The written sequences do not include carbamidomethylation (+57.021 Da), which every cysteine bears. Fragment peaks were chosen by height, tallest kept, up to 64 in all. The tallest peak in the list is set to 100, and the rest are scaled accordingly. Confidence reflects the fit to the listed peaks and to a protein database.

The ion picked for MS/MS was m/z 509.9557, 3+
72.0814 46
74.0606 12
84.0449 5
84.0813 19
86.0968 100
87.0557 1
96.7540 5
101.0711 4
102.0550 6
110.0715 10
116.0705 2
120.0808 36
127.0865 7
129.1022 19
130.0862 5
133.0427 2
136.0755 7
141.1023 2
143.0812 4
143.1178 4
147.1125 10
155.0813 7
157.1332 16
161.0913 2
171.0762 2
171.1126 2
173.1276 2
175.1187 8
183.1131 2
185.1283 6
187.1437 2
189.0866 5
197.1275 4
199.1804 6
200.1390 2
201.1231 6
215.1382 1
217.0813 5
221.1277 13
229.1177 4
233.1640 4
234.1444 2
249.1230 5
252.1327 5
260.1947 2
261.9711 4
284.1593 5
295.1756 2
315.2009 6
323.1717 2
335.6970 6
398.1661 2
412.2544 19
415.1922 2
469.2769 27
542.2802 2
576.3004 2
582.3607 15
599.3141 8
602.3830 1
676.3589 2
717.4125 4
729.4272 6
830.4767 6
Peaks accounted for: 147.1125 y1; 74.0606 y1++; 315.2009 y3; 412.2544 y4; 469.2769 y5; 582.3607 y6; 729.4272 y7; 830.4767 y8; 185.1283 b2; 599.3141 b6; 129.1022 y1-H2O; 130.0862 y1-NH3; 200.1390 y2-H2O; 201.1231 y2-NH3; 157.1332 a2; 127.0865 internal GP-CO; 143.1178 internal IG-CO; 155.0813 internal GP; 171.1126 internal IG; 221.1277 internal TF-CO; 249.1230 internal TF; 252.1327 internal GPP; 323.1717 internal GPPA; 415.1922 internal KDNG; 72.0814 imm(V); 84.0813 imm(K-NH3); 86.0968 imm(L/I); 87.0557 imm(N); 120.0808 imm(F)
Leading candidate: ALKDNGVTFIGPPAK [99%]
Mods: none | Elemental formula: C70H114N18O20 | Monoisotopic mass: 1526.8457 Da | Matched intensity: 77% | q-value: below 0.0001 | Order not fixed by the main ion series: A1-L2, K3-G6, P13-A14

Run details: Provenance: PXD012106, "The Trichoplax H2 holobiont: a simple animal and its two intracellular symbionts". This one is from Trichoplax sp. H2. Sample details: material: whole animals. Cleavage enzyme: trypsin. Setup: Q Exactive, HCD.